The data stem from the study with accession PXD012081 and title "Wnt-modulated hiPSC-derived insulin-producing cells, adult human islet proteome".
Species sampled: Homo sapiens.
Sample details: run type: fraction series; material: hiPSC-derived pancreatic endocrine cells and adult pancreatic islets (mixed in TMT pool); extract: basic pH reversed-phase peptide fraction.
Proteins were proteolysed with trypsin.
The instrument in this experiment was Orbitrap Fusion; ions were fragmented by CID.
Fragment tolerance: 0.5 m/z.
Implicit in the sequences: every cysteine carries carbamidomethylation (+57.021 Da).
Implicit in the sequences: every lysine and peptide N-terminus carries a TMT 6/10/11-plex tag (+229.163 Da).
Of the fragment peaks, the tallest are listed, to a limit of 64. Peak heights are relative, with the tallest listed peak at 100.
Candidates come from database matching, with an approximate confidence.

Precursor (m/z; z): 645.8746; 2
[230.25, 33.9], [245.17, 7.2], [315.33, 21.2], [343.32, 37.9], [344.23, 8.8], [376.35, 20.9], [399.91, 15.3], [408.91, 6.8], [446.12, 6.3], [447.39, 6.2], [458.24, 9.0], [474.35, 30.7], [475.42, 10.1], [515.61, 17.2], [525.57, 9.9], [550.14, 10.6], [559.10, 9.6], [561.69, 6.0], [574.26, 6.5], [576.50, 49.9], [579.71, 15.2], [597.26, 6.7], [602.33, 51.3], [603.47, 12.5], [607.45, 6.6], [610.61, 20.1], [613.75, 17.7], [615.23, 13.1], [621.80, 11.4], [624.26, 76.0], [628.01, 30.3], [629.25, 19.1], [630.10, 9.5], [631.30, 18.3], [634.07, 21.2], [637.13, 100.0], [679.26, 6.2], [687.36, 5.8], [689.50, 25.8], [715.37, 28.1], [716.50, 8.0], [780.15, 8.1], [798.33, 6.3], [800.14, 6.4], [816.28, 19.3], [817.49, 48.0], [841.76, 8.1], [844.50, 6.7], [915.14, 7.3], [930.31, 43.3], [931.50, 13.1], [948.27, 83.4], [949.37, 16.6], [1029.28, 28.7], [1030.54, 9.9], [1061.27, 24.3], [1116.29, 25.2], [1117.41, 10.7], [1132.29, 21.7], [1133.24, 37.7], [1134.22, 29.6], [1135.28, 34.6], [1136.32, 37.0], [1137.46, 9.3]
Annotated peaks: precursor-H2O++ = 637.13; y8+ = 948.27; b3+ = 602.33; y5+ = 576.50; y7+ = 817.49; b6+ = 930.31; b1+ = 343.32; b2+ = 474.35; b4+ = 715.37; y6+ = 689.50; a1+ = 315.33; b5+ = 816.28; y8+ iso1 = 949.37; b6+ iso1 = 931.50; b3+ iso1 = 603.47; y4-NH3+ = 458.24; b4+ iso1 = 716.50; y2-NH3+ = 245.17; a3+ = 574.26; a2+ = 446.12; b5-H2O+ = 798.33; a4+ = 687.36
Possible peptides:
1. LMQLTNVSR (confidence 99%)
Chemical formula: C52[13C]4H100N15[15N]O16S
Calculated mass: 1289.7328 Da
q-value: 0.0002
Protein: Ankycorbin (RAI14, Q9P0K7)
Position in protein: 684-692
Neutral mass: 1289.735 Da
Order not fixed by the main ion series: V7-R9